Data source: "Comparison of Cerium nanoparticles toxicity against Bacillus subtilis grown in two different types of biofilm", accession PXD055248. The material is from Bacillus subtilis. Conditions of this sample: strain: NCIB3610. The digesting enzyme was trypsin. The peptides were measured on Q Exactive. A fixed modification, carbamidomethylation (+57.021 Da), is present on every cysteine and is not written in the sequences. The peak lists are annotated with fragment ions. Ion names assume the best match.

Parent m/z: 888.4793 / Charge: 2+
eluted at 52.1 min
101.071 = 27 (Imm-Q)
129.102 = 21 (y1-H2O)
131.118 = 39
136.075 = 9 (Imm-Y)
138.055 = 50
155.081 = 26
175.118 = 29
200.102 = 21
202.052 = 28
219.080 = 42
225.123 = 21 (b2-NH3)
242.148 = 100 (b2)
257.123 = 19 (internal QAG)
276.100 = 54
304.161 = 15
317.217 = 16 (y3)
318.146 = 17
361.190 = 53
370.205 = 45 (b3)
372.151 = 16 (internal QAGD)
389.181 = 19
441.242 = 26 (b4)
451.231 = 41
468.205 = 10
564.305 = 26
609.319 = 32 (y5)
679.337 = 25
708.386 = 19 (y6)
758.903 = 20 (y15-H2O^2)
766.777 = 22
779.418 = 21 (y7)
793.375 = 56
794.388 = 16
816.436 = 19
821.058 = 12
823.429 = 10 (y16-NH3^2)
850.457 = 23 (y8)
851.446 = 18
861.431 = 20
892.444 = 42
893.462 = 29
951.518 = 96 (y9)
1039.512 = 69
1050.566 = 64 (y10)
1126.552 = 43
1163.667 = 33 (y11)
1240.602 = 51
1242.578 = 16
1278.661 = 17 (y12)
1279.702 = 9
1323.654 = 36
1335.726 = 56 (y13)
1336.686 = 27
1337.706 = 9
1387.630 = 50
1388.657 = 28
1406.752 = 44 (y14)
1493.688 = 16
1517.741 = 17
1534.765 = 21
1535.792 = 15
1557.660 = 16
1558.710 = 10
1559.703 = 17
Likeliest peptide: LQQAGDLVTAAVYEAVK
ID confidence: 99%
Modifications: none
Calculated monoisotopic mass: 1774.9465 Da
Precursor error: -1.4 ppm
Intensity explained: 38%
Backbone bonds with an ion: 12 of 16
Protein match: Aminopeptidase YwaD (ywaD, P25152)
Position in protein: 415-431
Taxon: Bacillus subtilis
Neutral mass: 1774.944 Da
Order taken from the database: L1-Q2, Y13-E14, A15-K17